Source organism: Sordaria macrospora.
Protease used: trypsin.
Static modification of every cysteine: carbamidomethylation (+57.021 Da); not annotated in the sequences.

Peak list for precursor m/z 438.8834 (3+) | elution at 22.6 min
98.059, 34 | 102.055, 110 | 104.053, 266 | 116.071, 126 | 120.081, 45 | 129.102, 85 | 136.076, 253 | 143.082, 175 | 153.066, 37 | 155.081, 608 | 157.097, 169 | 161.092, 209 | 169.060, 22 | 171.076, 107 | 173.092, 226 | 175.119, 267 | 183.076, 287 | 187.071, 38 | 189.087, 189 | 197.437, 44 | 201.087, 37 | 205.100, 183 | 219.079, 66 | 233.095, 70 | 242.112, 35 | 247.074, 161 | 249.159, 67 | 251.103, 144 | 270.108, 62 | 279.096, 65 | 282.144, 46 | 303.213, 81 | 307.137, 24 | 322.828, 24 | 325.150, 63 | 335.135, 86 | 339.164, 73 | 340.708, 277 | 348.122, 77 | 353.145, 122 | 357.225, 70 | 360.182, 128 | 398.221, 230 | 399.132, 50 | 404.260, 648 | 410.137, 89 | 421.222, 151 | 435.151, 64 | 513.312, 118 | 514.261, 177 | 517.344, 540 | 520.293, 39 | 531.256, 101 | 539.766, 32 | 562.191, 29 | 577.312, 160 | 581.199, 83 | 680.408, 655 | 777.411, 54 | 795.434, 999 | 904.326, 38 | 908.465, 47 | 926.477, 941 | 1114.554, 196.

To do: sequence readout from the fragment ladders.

From precursor m/z 438.8834 and charge 3+, the neutral mass comes to 1313.628 Da.

From a start of water plus a proton (19.018), the y ions read from the C-terminal end:
y1 175.119: +156.101 = R
y2 303.213: +128.094 = K
y3 404.260: +101.047 = T
y4 517.344: +113.084 = L/I
y5 680.408: +163.064 = Y
y6 795.434: +115.026 = D
y7 926.477: +131.043 = M
y9 1114.554: +188.077 = a gap that could be G + M, or S + T
Beyond the last y ion, up to the whole peptide (MH+): 200.08 = a gap that could be A + E

The steps fix [200.08][188.077]MDYLTKR, where a mass stands for residues that they leave open. L = Leu or Ile.

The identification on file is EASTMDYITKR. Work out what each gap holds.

200.08 Da is EA, whose residues add up to 200.080.
188.077 Da is ST, whose residues add up to 188.080.
Calculated mass 1313.629 Da; observed 1313.628 Da.

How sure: 99%
Ion assignments: 175.119 = y1 | 303.213 = y2 | 404.260 = y3 | 517.344 = y4 | 680.408 = y5 | 340.708 = y5++ | 795.434 = y6 | 398.221 = y6++ | 926.477 = y7 | 514.261 = y8++ | 1114.554 = y9 | 201.087 = b2 | 908.465 = y7-H2O | 183.076 = b2-H2O | 270.108 = b3-H2O | 102.055 = a1 | 173.092 = a2 | 161.092 = int ST-CO | 171.076 = int ST-H2O | 189.087 = int ST | 205.100 = int TM-CO | 219.079 = int MD-CO | 233.095 = int TM | 247.074 = int MD | 251.103 = int DY-CO | 279.096 = int DY | 348.122 = int TMD | 410.137 = int MDY | 435.151 = int STMD | 104.053 = M immonium | 136.076 = Y immonium